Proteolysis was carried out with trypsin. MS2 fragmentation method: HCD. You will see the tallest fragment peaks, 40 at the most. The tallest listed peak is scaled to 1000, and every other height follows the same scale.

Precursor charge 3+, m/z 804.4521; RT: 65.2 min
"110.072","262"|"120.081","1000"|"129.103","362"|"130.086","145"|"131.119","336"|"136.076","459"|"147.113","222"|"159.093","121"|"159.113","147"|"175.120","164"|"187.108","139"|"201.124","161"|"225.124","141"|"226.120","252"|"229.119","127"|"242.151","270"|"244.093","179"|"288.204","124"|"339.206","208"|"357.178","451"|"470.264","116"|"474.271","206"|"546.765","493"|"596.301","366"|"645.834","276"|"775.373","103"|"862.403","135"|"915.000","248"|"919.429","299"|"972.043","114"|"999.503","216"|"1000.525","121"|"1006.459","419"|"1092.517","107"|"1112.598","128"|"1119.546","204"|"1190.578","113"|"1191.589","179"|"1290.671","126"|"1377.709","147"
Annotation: b3 (357.18), y1-H2O (129.10), b2 (242.15), H immonium (110.07), y16(2+) (915.00), y1 (147.11), y9 (999.50), LPQ internal (339.21), y12 (1377.71), y1-NH3 (130.09), b2-NH3 (225.12), y10 (1112.60), b4 (470.26)
Leading candidate: LQDILPQIIHQLGPDNLENLK
Confidence: very likely, 90%
Chemical formula: C108H179N29O33 | Theoretical neutral mass: 2410.3220 Da | Share of listed intensity explained: 31% | Backbone bonds with an ion: 8 of 20 | Precursor neutral mass: 2410.334 Da | Order taken from the database: L1-Q2, P6-I9, H10-Q11, G13-L20
Another precursor seems to contribute: LTGHGHFVQDVVISSDGQFALSGSWDGELR (4+), giving y1 (175.12), y2 (288.20), y4 (474.27), y6 (775.37), y7 (862.40), y8 (919.43), y9 (1006.46), b10 (1092.52), y10 (1119.55), y11 (1190.58), b11 (1191.59)